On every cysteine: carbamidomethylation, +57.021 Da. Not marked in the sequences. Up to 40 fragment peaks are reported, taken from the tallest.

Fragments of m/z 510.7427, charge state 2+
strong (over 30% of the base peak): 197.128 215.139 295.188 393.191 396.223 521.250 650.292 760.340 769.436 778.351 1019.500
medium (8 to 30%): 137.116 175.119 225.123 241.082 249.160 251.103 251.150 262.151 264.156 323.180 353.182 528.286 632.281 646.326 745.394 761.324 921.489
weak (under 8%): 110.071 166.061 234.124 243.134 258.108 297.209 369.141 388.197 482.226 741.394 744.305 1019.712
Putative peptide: ELQEQMSR
Reliability: near certain
Lower-ranked matches: none found
Mods: none
Explained intensity: 52%
Backbone bonds with an ion: 6 of 7
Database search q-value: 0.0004
Protein: eIF5-mimic protein 2 (BZW1, Q7L1Q6)
Location: 260-267
Species: Homo sapiens
Measured neutral mass: 1019.471 Da
Ion assignments: 175.12: y(1)+; 215.14: a(2)+; 225.12: b(2)-H2O+; 243.13: b(2)+; 258.11: int(QE); 262.15: y(2)+; 353.18: b(3)-H2O+; 393.19: y(3)+; 482.23: b(4)-H2O+; 521.25: y(4)+; 632.28: y(5)-H2O+; 650.29: y(5)+; 760.34: y(6)-H2O+; 761.32: y(6)-NH3+; 778.35: y(6)+

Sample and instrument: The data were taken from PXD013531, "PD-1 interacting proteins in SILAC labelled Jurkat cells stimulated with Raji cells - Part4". Origin (species): Homo sapiens. Experimental condition: strain: Jurkat T cells with heavy-labelled Raji B cells; material: PD-1-OST affinity-purified complexes from cell lysate; extract: Strep-Tactin affinity purification. Proteolysis: trypsin. The instrument used was Orbitrap Fusion Lumos. The software merged each recognised isotope cluster into one peak at charge 1.